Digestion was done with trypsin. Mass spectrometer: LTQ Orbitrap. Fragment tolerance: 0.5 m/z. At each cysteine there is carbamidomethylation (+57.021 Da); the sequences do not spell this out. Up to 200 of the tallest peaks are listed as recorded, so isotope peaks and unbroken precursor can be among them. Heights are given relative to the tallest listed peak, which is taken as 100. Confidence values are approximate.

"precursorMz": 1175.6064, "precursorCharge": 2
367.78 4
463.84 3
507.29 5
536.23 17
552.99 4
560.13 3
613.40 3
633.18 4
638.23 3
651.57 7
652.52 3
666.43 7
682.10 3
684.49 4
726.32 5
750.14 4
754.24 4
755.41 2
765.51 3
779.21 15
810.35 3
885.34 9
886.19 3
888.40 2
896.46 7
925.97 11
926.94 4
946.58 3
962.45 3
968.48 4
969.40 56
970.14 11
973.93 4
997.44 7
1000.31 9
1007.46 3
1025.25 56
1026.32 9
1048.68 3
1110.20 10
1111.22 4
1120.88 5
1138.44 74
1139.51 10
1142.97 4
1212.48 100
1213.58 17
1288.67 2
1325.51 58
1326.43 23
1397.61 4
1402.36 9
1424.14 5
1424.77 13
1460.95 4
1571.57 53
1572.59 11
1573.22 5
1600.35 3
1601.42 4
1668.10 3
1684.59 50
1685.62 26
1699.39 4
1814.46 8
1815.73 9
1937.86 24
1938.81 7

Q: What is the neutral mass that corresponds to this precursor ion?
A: 2349.198 Da = 2 × (m/z − 1.00728).

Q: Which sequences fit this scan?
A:
1. LEGLPGVLFVLPDSYVDPEYK (0.99)

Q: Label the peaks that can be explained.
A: 536.23 -> y4, 750.14 -> y6, 1000.31 -> y8, 1212.48 -> y10, 1325.51 -> y11, 1424.77 -> y12, 1571.57 -> y13, 1684.59 -> y14, 1937.86 -> y17, 969.40 -> y17^2, 666.43 -> b7, 779.21 -> b8, 1025.25 -> b10, 1138.44 -> b11, 633.18 -> y5-18, 1110.20 -> y20-18^2, 1007.46 -> b10-18, 638.23 -> a7, 997.44 -> a10, 1026.32 -> b10 13C, 1139.51 -> b11 13C, 1213.58 -> y10 13C, 1326.43 -> y11 13C, 1572.59 -> y13 13C, 1685.62 -> y14 13C, 1938.81 -> y17 13C

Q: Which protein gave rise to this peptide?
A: Plastid protein (OSJNBa0019F11.29-2, Q8H656), residues 157 to 177; the same sequence is also encoded elsewhere (other genes: 1).

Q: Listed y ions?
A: y4, y6, y8, y10, y11, y12, y13, y14 and y17.